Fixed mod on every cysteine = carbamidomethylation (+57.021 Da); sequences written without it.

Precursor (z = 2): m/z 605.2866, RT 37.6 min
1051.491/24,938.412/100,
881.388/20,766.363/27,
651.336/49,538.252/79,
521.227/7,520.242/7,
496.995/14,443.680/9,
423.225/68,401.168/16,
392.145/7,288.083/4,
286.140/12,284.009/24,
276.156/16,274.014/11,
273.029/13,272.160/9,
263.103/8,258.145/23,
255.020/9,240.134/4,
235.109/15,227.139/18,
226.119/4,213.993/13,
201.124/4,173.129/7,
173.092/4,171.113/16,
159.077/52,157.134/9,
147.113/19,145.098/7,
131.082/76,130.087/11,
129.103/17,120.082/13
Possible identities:
1) SALGDDIN(+0.98)FEK - very strong, 99%
Modified residues: deamidation on N8
Precursor error: +2.1 ppm
Explained intensity: 82%
From protein: Serum response factor-binding protein 1 (SRFBP1, Q8NEF9)
Stretches of unproven order: S1-A2
Annotated peaks:
- 147.11: y1
- 276.16: y2
- 423.23: y3
- 538.25: y4
- 651.34: y5
- 766.36: y6
- 881.39: y7
- 938.41: y8
- 1051.49: y9
- 159.08: b2
- 272.16: b3
- 129.10: y1-H2O
- 130.09: y1-NH3
- 258.15: y2-H2O
- 520.24: y4-H2O
- 521.23: y4-NH3
- 131.08: a2
- 171.11: internal LG
- 235.11: internal N(+0.98)F-CO
- 263.10: internal N(+0.98)F
- 286.14: internal LGD
- 288.08: internal GDD
- 392.15: internal N(+0.98)FE
- 401.17: internal LGDD
- 120.08: immonium F

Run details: Organism: Homo sapiens. Proteins were digested with trypsin. Fragmentation mode: HCD.